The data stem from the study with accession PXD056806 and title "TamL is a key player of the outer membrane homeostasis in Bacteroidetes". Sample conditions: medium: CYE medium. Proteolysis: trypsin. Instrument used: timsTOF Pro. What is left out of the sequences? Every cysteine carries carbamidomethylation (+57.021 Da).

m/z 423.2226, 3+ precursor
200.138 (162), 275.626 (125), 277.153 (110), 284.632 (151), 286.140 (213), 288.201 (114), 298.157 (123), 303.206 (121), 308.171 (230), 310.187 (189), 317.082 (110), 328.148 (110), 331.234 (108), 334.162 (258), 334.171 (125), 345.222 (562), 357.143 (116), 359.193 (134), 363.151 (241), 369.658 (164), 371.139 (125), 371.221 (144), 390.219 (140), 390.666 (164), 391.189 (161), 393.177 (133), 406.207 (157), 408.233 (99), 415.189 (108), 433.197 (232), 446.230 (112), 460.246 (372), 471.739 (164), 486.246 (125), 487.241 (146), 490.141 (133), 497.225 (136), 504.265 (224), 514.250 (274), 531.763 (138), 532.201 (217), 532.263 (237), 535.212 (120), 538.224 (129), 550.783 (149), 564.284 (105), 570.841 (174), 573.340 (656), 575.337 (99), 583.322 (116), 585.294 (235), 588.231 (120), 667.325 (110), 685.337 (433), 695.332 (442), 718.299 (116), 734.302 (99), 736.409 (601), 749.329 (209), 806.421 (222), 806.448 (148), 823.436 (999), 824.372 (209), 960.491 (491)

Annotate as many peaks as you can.
288.201  y2
345.222  y3
460.246  y4
573.340  y5
736.409  y6
823.436  y7
960.491  y8
308.171  b3
532.263  b5
695.332  b6
471.739  y8-H2O++
514.250  b5-H2O
504.265  a5
286.140  LDG internal
433.197  AHHS internal

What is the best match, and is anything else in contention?
VAHHSYLDGLR [99%]